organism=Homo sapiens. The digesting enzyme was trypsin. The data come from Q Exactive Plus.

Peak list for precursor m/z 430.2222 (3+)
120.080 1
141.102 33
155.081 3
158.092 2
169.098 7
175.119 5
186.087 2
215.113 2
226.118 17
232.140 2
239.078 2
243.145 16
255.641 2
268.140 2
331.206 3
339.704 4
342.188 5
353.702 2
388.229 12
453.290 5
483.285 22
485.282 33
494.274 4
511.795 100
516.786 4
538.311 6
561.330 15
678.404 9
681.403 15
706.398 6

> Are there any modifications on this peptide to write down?
Yes, modified as follows: phosphorylation on S1.

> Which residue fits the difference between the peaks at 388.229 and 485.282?
The gap amounts to 97.053; the matching residue is proline (P) at residue mass 97.053.

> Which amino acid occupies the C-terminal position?
R, arginine.

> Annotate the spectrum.
  511.795 y10++
  485.282 y5
  483.285 y9++
  226.118 b3-H3PO4
  243.145 y5++
  681.403 y7
  561.330 y11++
  388.229 y4
  169.098 b2-H3PO4
  706.398 b7-H3PO4
  342.188 internal GQR
  175.119 y1
  331.206 y3
  155.081 internal PG
  353.702 b7-H3PO4++
  186.087 internal GQ
  158.092 y1-NH3
  215.113 y2-NH3
  232.140 y2
  255.641 b5-H3PO4++
  239.078 a2

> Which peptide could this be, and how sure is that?
S(+79.97)VGQRPVPGVGR (0.99)